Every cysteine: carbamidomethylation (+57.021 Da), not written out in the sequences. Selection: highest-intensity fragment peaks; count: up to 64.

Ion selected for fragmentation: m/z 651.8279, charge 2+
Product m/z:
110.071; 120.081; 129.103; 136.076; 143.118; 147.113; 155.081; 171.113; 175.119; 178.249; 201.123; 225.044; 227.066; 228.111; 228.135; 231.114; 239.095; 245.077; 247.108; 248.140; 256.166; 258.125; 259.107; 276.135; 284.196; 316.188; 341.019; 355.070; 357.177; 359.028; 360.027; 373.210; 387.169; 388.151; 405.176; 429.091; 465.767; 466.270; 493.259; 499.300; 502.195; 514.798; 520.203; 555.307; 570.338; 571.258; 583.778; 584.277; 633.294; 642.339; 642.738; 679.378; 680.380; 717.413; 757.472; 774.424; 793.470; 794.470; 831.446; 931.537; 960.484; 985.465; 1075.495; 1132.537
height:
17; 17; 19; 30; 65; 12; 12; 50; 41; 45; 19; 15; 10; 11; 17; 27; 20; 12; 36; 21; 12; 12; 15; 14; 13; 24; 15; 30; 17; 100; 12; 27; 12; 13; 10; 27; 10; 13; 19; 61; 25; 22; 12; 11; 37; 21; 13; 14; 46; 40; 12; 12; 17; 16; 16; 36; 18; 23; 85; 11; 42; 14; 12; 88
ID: AVGDEGGFAPNLR, 0.99
Modifications: none; Chemical formula: C56H87N17O19; Theoretical neutral mass: 1301.6364 Da; Precursor error: +3.7 ppm; Share of listed intensity explained: 36%; Bond coverage: 9 of 12; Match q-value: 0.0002; Precursor neutral mass: 1301.641 Da; Specificity: one end was not made by the enzyme; Order not shown by the fragments: A1-V2, P10-L12
Matched peaks: 175.12 (y1+); 499.30 (y4+); 570.34 (y5+); 717.41 (y6+); 774.42 (y7+); 831.45 (y8+); 960.48 (y9+); 1132.54 (y11+); 171.11 (b2+); 228.14 (b3+); 143.12 (a2+); 276.14 (int GFA); 120.08 (Imm-F)

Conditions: Taxon: Moorella thermoacetica ATCC 39073. Proteolysis was carried out with trypsin. Fragmentation was carried out by HCD, with Orbitrap Fusion Lumos as the instrument.